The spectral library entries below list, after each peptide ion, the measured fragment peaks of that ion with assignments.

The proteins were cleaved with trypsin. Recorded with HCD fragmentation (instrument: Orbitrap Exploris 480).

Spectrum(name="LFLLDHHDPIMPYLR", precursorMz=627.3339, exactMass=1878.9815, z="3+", peaks=[(110.071, 25, "Imm-H"), (120.081, 64, "Imm-F"), (175.119, 17, "y1"), (183.149, 11, "internal PI-CO"), (211.144, 6, "internal PI"), (225.098, 6, "internal DH-CO"), (233.164, 70, "a2"), (253.093, 15, "internal DH"), (261.160, 40, "b2"), (274.663, 6, "y4++"), (275.125, 6, "internal HH"), (366.178, 4, "internal LDH"), (372.141, 5), (390.151, 11, "internal DHH"), (451.265, 10, "y3"), (496.252, 4, "b8++"), (505.179, 11, "internal DHHD"), (531.291, 8, "y4-NH3"), (544.779, 10, "b9++"), (548.318, 57, "y4"), (571.295, 14, "y9++"), (587.324, 10), (601.318, 5, "b10++"), (616.319, 5), (618.260, 14), (639.824, 20, "y10++"), (679.359, 34, "y5"), (697.838, 5), (731.345, 23), (753.884, 13, "y12++"), (792.444, 5, "y6"), (801.418, 7, "y13-H2O++"), (810.419, 31, "y13++"), (878.413, 7), (883.954, 14, "y14++"), (889.495, 100, "y7"), (991.495, 14, "b8"), (1004.522, 26, "y8"), (1088.541, 4, "b9"), (1141.578, 18, "y9")])
Certainty: firm, 99%

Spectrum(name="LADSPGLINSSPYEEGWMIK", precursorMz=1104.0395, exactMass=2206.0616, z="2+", peaks=[(120.081, 13), (129.102, 13, "y1-H2O"), (147.113, 21, "y1"), (155.081, 13, "internal PG"), (159.092, 17, "Imm-W"), (185.128, 16, "b2"), (226.118, 14), (260.196, 14, "y2"), (268.165, 29, "internal PGL"), (300.155, 15, "b3"), (353.254, 11), (381.249, 18, "internal PGLI"), (387.188, 16, "b4"), (391.237, 17, "y3"), (450.270, 11), (495.293, 14, "internal PGLIN"), (541.260, 13, "b6"), (582.330, 9), (613.379, 20), (626.351, 12, "a7"), (634.338, 29, "y5"), (636.335, 17, "b7-H2O"), (641.370, 63), (654.345, 24, "b7"), (688.388, 23), (763.383, 22, "y6"), (767.429, 12, "b8"), (902.440, 17, "y16-NH3++"), (910.949, 83, "y16++"), (1152.536, 80, "y9"), (1239.576, 48, "y10"), (1326.600, 36, "y11"), (1336.154, 15), (1423.629, 11, "y12-NH3"), (1440.645, 100, "y12"), (1536.724, 12), (1553.726, 43, "y13"), (1666.811, 12, "y14"), (1724.830, 13), (1820.889, 22, "y16")])
Certainty: firm, 99%

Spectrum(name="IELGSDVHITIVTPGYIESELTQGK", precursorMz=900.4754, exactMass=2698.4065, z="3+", peaks=[(120.081, 18), (136.075, 30, "Imm-Y"), (155.081, 33, "internal PG"), (204.134, 25, "y2"), (215.139, 59, "a2"), (243.134, 88, "b2"), (290.149, 15), (318.144, 36, "internal PGY"), (332.193, 15, "y3"), (403.233, 14), (433.239, 30, "y4"), (546.324, 19, "y5"), (560.269, 13, "internal PGYIE"), (609.298, 16), (661.334, 79, "y12++"), (675.368, 12, "y6"), (711.857, 17, "y13++"), (722.380, 14), (762.397, 54, "y7"), (823.431, 17, "a8"), (851.424, 23, "b8"), (891.439, 79, "y8"), (936.513, 16, "a9"), (964.507, 30, "b9"), (1004.523, 45, "y9"), (1015.588, 12), (1016.596, 16), (1035.582, 16), (1047.542, 14, "b10-H2O"), (1065.553, 34, "b10"), (1160.627, 19, "b11-H2O"), (1167.587, 18, "y10"), (1178.637, 25, "b11"), (1224.609, 31, "y11"), (1229.646, 17), (1277.708, 39, "b12"), (1321.660, 100, "y12"), (1360.745, 32, "b13-H2O"), (1378.755, 32, "b13"), (1422.708, 21, "y13")])
Certainty: firm, 99%

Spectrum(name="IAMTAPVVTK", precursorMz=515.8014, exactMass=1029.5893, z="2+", peaks=[(127.086, 7), (129.102, 9, "y1-H2O"), (147.112, 9, "y1"), (157.133, 100, "a2"), (160.079, 8), (169.133, 7, "internal PV-CO"), (175.089, 8), (185.128, 91, "b2"), (197.128, 17, "internal PV"), (205.100, 9, "internal MT-CO"), (215.085, 8, "internal MT-H2O"), (233.095, 11, "internal MT"), (248.160, 18, "y2"), (268.165, 5, "internal APV"), (271.147, 8), (272.178, 7, "y5++"), (286.121, 11, "internal AMT-H2O"), (296.197, 17, "internal PVV"), (304.132, 8, "internal AMT"), (337.950, 19), (347.228, 26, "y3"), (357.158, 8), (367.233, 6, "internal APVV"), (369.212, 9, "internal TAPV"), (379.233, 5), (379.961, 6), (380.969, 12), (397.242, 8, "internal PVVT"), (414.736, 7, "y8-H2O++"), (450.263, 5), (468.281, 9), (543.349, 85, "y5"), (581.312, 6), (599.322, 5), (614.386, 48, "y6"), (715.433, 81, "y7"), (828.464, 8, "y8-H2O"), (846.473, 88, "y8"), (899.500, 6, "y9-H2O"), (917.510, 67, "y9")])
Certainty: firm, 99%

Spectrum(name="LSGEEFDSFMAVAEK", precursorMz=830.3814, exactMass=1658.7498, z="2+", peaks=[(120.081, 17, "Imm-F"), (129.102, 12, "y1-H2O"), (130.086, 9, "y1-NH3"), (145.061, 14, "internal SG"), (147.113, 27, "y1"), (159.076, 13, "internal GE-CO"), (173.128, 38, "a2"), (183.113, 8, "b2-H2O"), (187.071, 39, "internal GE"), (201.123, 35, "b2"), (240.134, 35, "b3-H2O"), (256.093, 7, "internal SGE-H2O"), (258.145, 23, "b3"), (259.092, 17, "internal EE"), (274.103, 34, "internal SGE"), (276.155, 16, "y2"), (316.114, 29, "internal GEE"), (347.192, 70, "y3"), (359.192, 19, "a4"), (369.176, 7, "b4-H2O"), (385.135, 10), (387.186, 21, "b4"), (403.145, 27, "internal SGEE"), (446.260, 34, "y4"), (517.297, 36, "y5"), (550.214, 7), (552.211, 9), (648.338, 30, "y6"), (665.240, 6), (739.407, 13), (795.406, 27, "y7"), (882.438, 56, "y8"), (992.550, 27), (997.465, 96, "y9"), (1144.533, 100, "y10"), (1255.565, 11, "y11-H2O"), (1273.575, 56, "y11"), (1402.615, 8, "y12"), (1459.639, 37, "y13"), (1546.673, 26, "y14")])
Certainty: firm, 99%

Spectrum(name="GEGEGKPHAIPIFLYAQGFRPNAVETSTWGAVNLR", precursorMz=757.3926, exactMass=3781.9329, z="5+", peaks=[(120.081, 7, "Imm-F"), (130.065, 11), (136.075, 15, "Imm-Y"), (159.078, 7, "a2"), (159.091, 62, "Imm-W"), (171.076, 5), (175.118, 5, "y1"), (183.149, 9, "internal IP-CO"), (187.071, 10, "b2"), (211.144, 8, "internal IP"), (358.212, 8, "internal PIF"), (399.716, 10, "y7-NH3++"), (402.245, 8, "y3"), (408.229, 5, "y7++"), (432.204, 12, "b9++"), (474.748, 7), (488.745, 15, "b10++"), (501.314, 15, "y4"), (537.271, 6, "b11++"), (572.350, 16, "y5"), (593.814, 9, "b12++"), (629.372, 100, "y6"), (667.347, 21, "b13++"), (723.890, 27, "b14++"), (805.422, 14, "b15++"), (815.451, 41, "y7"), (817.756, 9, "b23+++"), (840.940, 10, "b16++"), (863.398, 5, "b9"), (871.441, 7), (904.969, 6, "b17++"), (905.471, 8, "b17++ iso1"), (916.498, 13, "y8"), (976.482, 29, "b10"), (1003.532, 7, "y9"), (1070.542, 6), (1085.063, 9, "b20++"), (1104.569, 6, "y10"), (1226.128, 8, "b23++"), (1275.664, 6, "b24++")])
Certainty: firm, 99%